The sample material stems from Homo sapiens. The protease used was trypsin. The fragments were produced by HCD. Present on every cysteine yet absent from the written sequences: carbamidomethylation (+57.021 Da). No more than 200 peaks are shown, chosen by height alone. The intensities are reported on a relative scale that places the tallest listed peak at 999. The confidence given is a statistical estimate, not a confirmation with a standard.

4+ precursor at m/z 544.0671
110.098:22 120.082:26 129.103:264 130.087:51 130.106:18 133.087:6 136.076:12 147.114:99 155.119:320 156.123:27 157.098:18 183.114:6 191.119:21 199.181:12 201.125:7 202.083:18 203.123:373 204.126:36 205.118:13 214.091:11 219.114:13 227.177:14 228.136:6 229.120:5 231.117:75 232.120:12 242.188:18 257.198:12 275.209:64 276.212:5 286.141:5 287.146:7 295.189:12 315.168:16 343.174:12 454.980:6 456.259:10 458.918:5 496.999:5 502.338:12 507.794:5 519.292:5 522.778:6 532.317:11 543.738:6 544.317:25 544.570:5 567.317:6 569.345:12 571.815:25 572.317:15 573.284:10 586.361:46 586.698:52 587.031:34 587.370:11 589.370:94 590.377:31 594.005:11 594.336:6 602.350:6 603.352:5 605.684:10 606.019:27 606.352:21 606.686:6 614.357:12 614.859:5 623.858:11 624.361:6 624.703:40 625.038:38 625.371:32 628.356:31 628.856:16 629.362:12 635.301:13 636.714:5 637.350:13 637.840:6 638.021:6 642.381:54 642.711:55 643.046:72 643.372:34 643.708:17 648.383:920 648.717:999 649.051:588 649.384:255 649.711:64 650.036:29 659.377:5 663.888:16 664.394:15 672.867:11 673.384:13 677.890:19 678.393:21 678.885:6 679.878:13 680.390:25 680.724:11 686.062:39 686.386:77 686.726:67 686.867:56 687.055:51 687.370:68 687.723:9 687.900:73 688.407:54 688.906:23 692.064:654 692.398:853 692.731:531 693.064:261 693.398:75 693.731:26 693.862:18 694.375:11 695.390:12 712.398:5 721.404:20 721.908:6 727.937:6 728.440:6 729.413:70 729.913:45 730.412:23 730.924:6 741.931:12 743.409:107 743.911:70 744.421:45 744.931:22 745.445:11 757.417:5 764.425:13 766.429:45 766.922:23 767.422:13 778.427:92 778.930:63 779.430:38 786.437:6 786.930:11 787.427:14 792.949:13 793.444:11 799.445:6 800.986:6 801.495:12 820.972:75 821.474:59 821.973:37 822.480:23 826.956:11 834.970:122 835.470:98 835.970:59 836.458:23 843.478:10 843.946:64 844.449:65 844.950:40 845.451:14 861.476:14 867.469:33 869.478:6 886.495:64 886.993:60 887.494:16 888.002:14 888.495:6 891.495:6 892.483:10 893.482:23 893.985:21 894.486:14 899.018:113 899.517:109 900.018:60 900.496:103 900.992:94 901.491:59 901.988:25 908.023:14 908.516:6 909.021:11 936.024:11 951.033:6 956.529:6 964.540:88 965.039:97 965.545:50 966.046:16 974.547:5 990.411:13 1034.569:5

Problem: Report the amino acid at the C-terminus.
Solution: K (lysine).

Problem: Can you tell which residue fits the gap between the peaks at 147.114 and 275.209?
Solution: With a residue mass of 128.095, lysine (K) matches the gap of 128.095.

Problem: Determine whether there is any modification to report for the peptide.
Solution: No, there is none to report.

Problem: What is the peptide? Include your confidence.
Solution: VMADRIIGMRTQLVSNLKK
How sure: high

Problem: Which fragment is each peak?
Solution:
| m/z | ion |
|---|---|
| 129.103 | y1-H2O |
| 130.087 | y1-NH3 |
| 130.106 | y1-H2O isotope |
| 147.114 | y1 |
| 199.181 | int(II-CO) |
| 202.083 | int(SN) |
| 203.123 | a2 |
| 204.126 | a2 isotope |
| 227.177 | int(II) |
| 228.136 | int(NL) |
| 231.117 | b2 |
| 232.120 | b2 isotope |
| 242.188 | int(LK) |
| 257.198 | y2-H2O |
| 275.209 | y2 |
| 276.212 | y2 isotope |
| 287.146 | b5++ |
| 295.189 | y5++ |
| 315.168 | int(SNL) |
| 343.174 | int(ADR) |
| 456.259 | int(ADRI) |
| 502.338 | y4 |
| 573.284 | b5 |
| 586.361 | y15+++ |
| 586.698 | y15+++ isotope |
| 587.031 | y15+++ 2nd isotope |
| 587.370 | y15+++ 3rd isotope |
| 589.370 | y5 |
| 590.377 | y5 isotope |
| 624.703 | y16+++ |
| 625.038 | y16+++ isotope |
| 625.371 | y16+++ 2nd isotope |
| 648.383 | y17+++ |
| 648.717 | y17+++ isotope |
| 649.051 | y17+++ 2nd isotope |
| 649.384 | y17+++ 3rd isotope |
| 686.867 | b12++ |
| 687.370 | b12++ isotope |
| 687.900 | y12++ |
| 688.407 | y12++ isotope |
| 688.906 | y12++ 2nd isotope |
| 692.064 | y18+++ |
| 692.398 | y18+++ isotope |
| 692.731 | y18+++ 2nd isotope |
| 693.064 | y18+++ 3rd isotope |
| 743.409 | b13++ |
| 743.911 | b13++ isotope |
| 792.949 | b14++ |
| 793.444 | b14++ isotope |
| 800.986 | y14++ |
| 836.458 | b15++ |
| 893.482 | b16++ |
| 893.985 | b16++ isotope |
| 894.486 | b16++ 2nd isotope |